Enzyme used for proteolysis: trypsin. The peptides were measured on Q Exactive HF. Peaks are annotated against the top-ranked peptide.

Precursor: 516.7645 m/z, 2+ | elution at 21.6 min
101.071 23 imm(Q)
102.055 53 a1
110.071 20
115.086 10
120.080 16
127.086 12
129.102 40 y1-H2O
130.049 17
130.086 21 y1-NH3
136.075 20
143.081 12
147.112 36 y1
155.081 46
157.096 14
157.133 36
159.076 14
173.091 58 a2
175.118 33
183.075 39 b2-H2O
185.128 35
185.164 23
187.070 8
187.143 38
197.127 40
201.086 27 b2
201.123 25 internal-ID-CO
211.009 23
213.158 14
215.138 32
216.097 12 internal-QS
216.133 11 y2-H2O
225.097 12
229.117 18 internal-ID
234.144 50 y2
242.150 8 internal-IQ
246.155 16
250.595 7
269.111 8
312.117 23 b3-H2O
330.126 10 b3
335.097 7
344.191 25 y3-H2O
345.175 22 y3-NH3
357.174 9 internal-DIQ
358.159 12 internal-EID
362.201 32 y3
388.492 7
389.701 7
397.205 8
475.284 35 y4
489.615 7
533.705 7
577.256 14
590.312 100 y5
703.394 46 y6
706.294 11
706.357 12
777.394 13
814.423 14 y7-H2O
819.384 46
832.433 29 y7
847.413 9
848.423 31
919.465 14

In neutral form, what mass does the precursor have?
1031.514 Da, obtained as 2 × (m/z − 1.00728).

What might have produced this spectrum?
EAEIDIQSK
Conf.: 0.99

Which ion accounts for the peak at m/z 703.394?
Peak at m/z 703.394, assigned y6: the last 6 residues (IDIQSK), charge 1+.

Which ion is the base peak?
The peak at m/z 590.312 is the ion y5, which here means the last 5 residues (DIQSK), charge 1+.